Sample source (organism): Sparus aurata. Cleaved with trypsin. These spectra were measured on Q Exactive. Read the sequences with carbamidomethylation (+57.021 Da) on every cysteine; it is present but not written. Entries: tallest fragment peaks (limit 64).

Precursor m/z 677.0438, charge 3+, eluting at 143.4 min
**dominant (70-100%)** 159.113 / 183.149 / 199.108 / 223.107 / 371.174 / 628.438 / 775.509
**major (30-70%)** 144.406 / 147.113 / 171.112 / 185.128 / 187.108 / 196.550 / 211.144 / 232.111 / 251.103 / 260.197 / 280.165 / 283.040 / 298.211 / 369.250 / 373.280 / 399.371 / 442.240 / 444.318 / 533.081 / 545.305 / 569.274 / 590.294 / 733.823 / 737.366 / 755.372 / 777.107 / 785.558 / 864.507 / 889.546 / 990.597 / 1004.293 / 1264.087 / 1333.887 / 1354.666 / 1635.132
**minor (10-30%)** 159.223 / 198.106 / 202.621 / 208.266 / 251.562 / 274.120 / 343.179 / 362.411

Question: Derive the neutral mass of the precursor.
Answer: 2028.110 Da, which is the difference m/z − 1.00728 multiplied by 3.

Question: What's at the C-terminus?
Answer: K, lysine.

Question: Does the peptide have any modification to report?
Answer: None.

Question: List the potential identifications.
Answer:
1. VSPTPLCVANTNFALALLK | very high, 99%

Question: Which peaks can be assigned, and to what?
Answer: 147.11 (y1); 159.11 (a2); 187.11 (b2); 260.20 (y2); 298.21 (internal-LAL); 369.25 (internal-ALAL); 371.17 (internal-PLC); 373.28 (y3); 444.32 (y4); 569.27 (internal-PTPLC); 628.44 (y6); 737.37 (b7-H2O); 755.37 (b7); 775.51 (y7); 889.55 (y8); 990.60 (y9)